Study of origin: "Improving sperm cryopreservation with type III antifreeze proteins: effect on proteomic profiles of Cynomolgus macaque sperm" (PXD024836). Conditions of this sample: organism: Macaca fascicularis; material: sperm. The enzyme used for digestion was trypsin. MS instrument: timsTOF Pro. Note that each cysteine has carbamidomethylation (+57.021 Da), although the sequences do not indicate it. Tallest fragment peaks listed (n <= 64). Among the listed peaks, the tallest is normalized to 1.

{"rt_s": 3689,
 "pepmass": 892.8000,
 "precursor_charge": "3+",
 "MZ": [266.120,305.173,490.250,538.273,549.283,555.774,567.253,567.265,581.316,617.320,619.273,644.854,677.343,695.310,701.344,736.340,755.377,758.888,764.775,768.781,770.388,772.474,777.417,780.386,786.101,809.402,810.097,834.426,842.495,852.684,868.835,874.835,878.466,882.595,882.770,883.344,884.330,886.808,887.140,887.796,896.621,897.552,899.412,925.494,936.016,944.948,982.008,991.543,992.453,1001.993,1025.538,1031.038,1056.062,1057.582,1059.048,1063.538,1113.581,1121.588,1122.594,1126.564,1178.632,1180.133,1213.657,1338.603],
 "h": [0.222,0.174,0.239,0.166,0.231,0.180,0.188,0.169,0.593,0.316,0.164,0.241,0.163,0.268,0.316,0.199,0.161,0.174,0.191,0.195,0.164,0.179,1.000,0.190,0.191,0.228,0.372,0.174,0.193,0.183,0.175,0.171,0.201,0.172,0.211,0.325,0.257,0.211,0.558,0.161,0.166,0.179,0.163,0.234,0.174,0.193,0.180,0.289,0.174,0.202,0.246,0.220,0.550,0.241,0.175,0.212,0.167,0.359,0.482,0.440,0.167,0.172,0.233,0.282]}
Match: YSALMELLTTHQKPSIFVGPTGTGK (prob. 90%)
Chemical formula: C121H194N30O36S
Mass error: -7.9 ppm
Intensity explained: 24%
Backbone bonds with an ion: 10 of 24
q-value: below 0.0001
Observed mass: 2675.378 Da
Residues whose order the peaks leave open: Y1-S2, A3-L4, H11-Q12, P14-V18, P20-K25
Ion assignments:
617.320  y7
644.854  y13^2
777.417  y15^2 +HQ
878.466  y17^2 +TT
991.543  y19^2 +LL
1056.062  y20^2 +E
1121.588  y21^2 +M
1213.657  y23^2 +AL
695.310  b6
758.888  b13^2
1059.048  b19^2